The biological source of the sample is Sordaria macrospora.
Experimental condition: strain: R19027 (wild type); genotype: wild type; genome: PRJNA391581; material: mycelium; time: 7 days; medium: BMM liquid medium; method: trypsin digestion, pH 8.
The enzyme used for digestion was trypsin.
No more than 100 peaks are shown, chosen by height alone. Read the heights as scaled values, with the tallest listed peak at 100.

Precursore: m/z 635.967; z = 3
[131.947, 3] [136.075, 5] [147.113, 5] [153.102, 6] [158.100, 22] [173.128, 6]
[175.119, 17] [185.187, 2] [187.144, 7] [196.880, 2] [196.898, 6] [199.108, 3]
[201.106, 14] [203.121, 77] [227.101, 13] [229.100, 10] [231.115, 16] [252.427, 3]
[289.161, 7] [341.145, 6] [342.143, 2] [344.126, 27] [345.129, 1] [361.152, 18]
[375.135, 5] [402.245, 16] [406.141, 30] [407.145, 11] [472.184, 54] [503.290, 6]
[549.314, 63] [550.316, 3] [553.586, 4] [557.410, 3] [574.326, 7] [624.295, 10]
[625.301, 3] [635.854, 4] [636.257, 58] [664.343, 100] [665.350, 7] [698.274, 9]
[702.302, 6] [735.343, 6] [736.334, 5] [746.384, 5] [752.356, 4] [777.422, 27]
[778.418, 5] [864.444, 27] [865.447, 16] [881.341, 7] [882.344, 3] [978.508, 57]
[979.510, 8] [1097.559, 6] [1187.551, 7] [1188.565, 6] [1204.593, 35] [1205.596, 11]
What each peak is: 175.119 (y1 +R), 289.161 (y2 +N), 402.245 (y3 +L), 549.314 (y4 +F), 664.343 (y5 +D), 777.422 (y6 +L), 864.444 (y7 +S), 978.508 (y8 +N), 1204.593 (y10 +PE), 231.115 (b2 +MV), 702.302 (b6), 1187.551 (y10-NH3), 203.121 (a2), 199.108 (internal PE-CO), 201.106 (internal PM-CO), 227.101 (internal PE), 229.100 (internal PM), 341.145 (internal DQP), 344.126 (internal PMD), 375.135 (internal MDQ), 472.184 (internal PMDQ), 345.129 (internal PMD iso1), 550.316 (y4 iso1), 665.350 (y5 iso1), 865.447 (y7 iso1), 979.510 (y8 iso1), 1205.596 (y10 iso1)
Sequence: MVPMDQPENSLDFLNR
Estimated confidence: very high
Competing matches: none close
Share of listed intensity explained: 69% | Species: Sordaria macrospora | Cleavage: one end was not made by the enzyme